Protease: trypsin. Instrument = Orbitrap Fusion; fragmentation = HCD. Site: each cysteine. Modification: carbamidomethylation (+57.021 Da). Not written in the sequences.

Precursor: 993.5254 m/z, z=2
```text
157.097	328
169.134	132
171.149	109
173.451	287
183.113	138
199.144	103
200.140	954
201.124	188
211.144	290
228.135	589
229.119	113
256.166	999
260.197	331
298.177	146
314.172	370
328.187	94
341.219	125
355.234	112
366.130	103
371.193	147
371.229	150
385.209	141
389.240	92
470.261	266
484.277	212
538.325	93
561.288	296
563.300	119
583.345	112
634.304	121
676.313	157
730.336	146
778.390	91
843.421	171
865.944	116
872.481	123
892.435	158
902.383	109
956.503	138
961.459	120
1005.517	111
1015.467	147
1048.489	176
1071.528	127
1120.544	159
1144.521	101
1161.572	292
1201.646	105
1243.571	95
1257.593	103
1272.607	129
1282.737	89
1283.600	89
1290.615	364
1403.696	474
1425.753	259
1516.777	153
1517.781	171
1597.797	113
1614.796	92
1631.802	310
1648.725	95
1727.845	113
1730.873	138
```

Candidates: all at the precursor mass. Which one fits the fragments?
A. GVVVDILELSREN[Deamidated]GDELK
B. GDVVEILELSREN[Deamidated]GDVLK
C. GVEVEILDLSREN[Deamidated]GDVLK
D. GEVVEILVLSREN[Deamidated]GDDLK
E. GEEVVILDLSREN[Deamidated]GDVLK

Option A, GVVVDILELSREN[Deamidated]GDELK. Matched b and y ions by option: 20 for A, 2 for B, 3 for C, 2 for D and 1 for E.

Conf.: near certain
Annotated peaks:
157.097,b2
171.149,VV-CO internal
183.113,LS-H2O internal
199.144,VV internal
201.124,LS internal
229.119,DI internal
256.166,b3
260.197,y2
314.172,VVD internal
328.187,VDI internal
355.234,b4
371.229,y3-H2O
389.240,y3
470.261,b5
561.288,y5
583.345,b6
676.313,y6
865.944,y15^2
956.503,y17-NH3^2
961.459,y8
1048.489,y9
1161.572,y10
1272.607,y11-H2O
1290.615,y11
1403.696,y12
1425.753,b13
1516.777,y13
1517.781,y13 13C
1597.797,b15
1614.796,y14-NH3
1631.802,y14
1730.873,y15